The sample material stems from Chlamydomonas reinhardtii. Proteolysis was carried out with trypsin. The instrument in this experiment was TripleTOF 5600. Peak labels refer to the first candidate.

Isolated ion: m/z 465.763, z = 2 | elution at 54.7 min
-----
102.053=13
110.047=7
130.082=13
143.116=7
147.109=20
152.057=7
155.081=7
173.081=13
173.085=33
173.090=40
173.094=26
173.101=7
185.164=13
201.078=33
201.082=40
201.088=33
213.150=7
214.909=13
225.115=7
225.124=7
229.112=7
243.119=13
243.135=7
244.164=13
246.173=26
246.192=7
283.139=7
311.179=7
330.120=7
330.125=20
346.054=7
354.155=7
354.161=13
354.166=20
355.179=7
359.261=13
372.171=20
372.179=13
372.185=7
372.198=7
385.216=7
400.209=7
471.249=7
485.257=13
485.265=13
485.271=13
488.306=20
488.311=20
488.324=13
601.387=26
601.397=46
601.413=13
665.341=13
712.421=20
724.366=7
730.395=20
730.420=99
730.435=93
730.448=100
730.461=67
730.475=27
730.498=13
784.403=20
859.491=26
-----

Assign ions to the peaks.
359.261 is y3, 488.306 is y4, 601.387 is y5, 730.435 is y6, 859.491 is y7, 201.088 is b2, 330.125 is b3, 784.403 is b7, 712.421 is y6-H2O, 173.094 is a2, 485.257 is internal-EIEL, 102.053 is Imm-E

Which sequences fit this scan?
AEEIELVK (confidence 99%)

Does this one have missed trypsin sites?
There are none.

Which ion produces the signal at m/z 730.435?
m/z 730.435 represents y6, namely the last 6 residues (EIELVK), charge 1+.

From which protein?
Gliding motility related CaM kinase (CHLRE_16g665364v5, Q6V8K6), residues 110 to 117.

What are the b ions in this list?
b2, b3 and b7.